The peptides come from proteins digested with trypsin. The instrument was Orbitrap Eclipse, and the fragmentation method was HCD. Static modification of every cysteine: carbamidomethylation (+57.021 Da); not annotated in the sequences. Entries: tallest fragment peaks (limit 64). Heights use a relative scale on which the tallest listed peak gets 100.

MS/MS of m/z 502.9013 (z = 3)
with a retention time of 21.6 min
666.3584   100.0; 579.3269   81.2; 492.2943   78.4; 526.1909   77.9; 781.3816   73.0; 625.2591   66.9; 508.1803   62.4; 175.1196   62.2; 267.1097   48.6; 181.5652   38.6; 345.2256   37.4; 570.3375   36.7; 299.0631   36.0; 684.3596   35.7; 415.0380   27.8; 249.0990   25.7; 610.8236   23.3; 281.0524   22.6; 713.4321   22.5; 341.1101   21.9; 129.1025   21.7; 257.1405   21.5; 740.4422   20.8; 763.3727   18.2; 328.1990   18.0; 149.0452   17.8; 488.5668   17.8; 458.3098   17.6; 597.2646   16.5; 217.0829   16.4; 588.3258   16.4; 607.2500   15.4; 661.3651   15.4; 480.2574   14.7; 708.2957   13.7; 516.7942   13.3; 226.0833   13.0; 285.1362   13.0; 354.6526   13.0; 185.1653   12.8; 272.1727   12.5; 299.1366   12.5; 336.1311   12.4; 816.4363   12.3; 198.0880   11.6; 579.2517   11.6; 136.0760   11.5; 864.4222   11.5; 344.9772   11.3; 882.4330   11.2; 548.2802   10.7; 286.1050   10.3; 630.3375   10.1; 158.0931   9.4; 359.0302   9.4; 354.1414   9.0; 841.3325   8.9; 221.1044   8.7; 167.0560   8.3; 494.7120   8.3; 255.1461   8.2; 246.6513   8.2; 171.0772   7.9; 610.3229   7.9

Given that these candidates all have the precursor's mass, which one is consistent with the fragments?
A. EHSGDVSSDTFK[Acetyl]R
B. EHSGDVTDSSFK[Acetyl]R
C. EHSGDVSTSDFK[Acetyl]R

B

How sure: confident
Identified fragments:
y1-NH3	158.0931
y1	175.1196
TD internal	217.0829
y3++	246.6513
b2-H2O	249.0990
b2	267.1097
y2-NH3	328.1990
b3-H2O	336.1311
y2	345.2256
b3	354.1414
b7-H2O++	354.6526
y3	492.2943
b5-H2O	508.1803
b5	526.1909
y4	579.3269
a6	597.2646
b6-H2O	607.2500
b6	625.2591
y5	666.3584
b7-H2O	708.2957
y6-H2O	763.3727
y6	781.3816
b8	841.3325
y7-H2O	864.4222
y7	882.4330